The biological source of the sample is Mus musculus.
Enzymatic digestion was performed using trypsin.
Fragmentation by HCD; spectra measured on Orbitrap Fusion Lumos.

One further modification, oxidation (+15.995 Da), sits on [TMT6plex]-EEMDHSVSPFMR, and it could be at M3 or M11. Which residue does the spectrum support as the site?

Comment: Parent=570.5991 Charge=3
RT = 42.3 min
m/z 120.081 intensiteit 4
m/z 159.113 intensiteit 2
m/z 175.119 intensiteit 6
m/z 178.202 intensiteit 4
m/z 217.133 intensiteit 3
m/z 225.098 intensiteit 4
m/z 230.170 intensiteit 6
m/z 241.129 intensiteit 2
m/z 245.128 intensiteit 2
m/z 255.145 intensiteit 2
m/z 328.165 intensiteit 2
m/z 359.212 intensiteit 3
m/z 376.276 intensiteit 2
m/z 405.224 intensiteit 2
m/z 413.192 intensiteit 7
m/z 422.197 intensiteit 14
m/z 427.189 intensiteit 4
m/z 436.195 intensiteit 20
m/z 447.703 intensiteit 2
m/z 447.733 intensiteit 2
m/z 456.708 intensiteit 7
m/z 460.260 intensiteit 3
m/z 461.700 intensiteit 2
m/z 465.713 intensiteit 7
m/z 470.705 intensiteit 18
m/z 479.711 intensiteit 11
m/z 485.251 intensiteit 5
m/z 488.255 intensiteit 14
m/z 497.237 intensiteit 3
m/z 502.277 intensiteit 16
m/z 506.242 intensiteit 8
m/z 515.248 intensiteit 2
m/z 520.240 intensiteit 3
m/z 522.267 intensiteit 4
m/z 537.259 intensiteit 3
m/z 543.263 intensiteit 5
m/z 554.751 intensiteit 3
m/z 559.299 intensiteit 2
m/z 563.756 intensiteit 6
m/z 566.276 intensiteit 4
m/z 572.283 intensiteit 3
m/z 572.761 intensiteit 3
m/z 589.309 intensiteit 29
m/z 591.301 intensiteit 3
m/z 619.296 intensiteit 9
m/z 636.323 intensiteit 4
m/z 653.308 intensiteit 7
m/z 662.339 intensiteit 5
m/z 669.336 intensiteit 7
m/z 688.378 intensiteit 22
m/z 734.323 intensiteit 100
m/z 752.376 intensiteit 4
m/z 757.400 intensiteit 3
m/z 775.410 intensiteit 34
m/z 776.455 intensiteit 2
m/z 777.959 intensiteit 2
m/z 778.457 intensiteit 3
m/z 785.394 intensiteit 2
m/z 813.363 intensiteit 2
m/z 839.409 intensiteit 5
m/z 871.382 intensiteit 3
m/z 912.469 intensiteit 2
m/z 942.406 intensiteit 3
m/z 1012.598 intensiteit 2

Ion evidence (b6++ at 479.711, y5 at 653.308 and b4 at 734.323) fits M11, not M3. Localized to M11: [TMT6plex]-EEMDHSVSPFM[Oxidation]R.

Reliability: 0.99
Peak identities:
120.081: imm(F)
175.119: y1
217.133: internal PF-CO
225.098: internal HS
230.170: tag ion
245.128: internal PF
359.212: b1
405.224: y3-CH4SO
427.189: b5-H2O++
436.195: b5++
460.260: a2
470.705: b6-H2O++
479.711: b6++
488.255: b2
502.277: y4-CH4SO
520.240: b7-H2O++
563.756: b8-H2O++
566.276: y4
572.761: b8++
589.309: y5-CH4SO
591.301: a3
619.296: b3
653.308: y5
688.378: y6-CH4SO
734.323: b4
752.376: y6
775.410: y7-CH4SO
839.409: y7
871.382: b5
912.469: y8-CH4SO